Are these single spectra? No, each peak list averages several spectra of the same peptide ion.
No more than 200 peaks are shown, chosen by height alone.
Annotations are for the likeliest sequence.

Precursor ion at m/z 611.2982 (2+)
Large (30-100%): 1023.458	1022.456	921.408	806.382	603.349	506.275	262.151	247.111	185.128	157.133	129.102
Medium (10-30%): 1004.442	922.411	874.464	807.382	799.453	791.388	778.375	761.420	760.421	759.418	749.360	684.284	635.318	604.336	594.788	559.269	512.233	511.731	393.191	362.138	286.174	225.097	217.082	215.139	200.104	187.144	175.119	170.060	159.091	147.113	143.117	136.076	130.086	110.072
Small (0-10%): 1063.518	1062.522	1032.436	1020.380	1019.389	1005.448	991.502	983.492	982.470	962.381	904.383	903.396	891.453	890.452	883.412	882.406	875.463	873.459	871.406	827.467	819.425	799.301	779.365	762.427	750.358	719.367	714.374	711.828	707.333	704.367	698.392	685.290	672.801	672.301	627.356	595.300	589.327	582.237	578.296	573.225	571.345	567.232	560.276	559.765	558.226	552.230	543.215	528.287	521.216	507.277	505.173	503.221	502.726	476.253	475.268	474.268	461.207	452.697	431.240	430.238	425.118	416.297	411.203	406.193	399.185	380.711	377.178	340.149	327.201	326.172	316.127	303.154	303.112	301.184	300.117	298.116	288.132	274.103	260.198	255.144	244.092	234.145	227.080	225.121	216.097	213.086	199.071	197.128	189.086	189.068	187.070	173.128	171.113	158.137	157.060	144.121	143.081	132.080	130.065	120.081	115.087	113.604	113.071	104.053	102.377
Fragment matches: 175.12 y1+ +R; 262.15 y2+ +S; 326.17 y5++ +ELM[+15.9949]; 185.13 b2+ +AL; 286.17 b3+ +T; 983.49 b10-CH4SO+; 157.13 a2+; 104.05 imm(M); 158.14 a2+ isotope
Top candidate: ALTNGNELM[+15.9949]SR (90%)
Elemental formula: C48H84N16O19S
Calculated mass: 1220.5819 Da
Intensity explained: 14%
Bonds covered: 5 of 10
Protein: Putative aminohydrolase SsnA (ssnA, Q46812)
Position in protein: 344-354
Organism: Escherichia coli
Order taken from the database: A1-L2, N4-N6, E7-M9

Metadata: Taxon: Escherichia coli. The data were collected using HCD fragmentation.